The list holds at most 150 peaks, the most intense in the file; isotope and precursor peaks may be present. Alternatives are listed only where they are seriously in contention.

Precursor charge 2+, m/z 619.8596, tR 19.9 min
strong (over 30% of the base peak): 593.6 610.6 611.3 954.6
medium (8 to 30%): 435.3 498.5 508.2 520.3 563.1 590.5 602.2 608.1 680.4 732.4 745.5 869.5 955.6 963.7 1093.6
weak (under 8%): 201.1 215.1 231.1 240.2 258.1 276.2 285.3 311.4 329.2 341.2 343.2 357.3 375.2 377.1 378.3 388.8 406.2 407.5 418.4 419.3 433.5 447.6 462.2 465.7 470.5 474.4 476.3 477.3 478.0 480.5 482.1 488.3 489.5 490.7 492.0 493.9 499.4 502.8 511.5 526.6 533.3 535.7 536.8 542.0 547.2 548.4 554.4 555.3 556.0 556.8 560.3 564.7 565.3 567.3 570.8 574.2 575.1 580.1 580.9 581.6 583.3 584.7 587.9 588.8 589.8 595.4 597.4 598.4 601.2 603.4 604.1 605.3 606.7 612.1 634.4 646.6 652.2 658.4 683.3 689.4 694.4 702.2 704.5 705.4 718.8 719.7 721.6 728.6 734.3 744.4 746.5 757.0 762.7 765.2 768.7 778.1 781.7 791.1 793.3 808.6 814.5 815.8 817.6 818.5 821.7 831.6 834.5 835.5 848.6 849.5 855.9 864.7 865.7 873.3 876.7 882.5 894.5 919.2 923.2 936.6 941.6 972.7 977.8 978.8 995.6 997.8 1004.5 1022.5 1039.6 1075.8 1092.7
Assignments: y2 = 276.2; y6 = 704.5; y8 = 954.6; b2 = 285.3; b5 = 634.4; b8 = 963.7; b9 = 1092.7; parent-H2O^2 = 610.6; y8 M+1 = 955.6
Leading candidate: [+57.0215]-VKHLVTVEEK
Match probability: 70%
Could also be: VK[+57.0215]HLVTVEEK (10%)
Too few site-determining ions to place the modification firmly.
Measured neutral mass: 1237.705 Da

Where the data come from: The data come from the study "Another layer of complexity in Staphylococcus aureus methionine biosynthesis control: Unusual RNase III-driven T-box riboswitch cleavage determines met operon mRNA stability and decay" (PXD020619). The material is from Staphylococcus aureus subsp. aureus str. Newman. Sample conditions: strain: Newman; material: cells; medium: chemically defined medium without methionine; treatment: methionine addition after methionine deprivation; dose: 10 mM methionine; time: 60 min after methionine addition; method: Orbitrap Elite, label-free. Proteins were subjected to digestion with trypsin. Peptide fragmentation: CID. The fragment scans are low resolution (about ±0.5 m/z).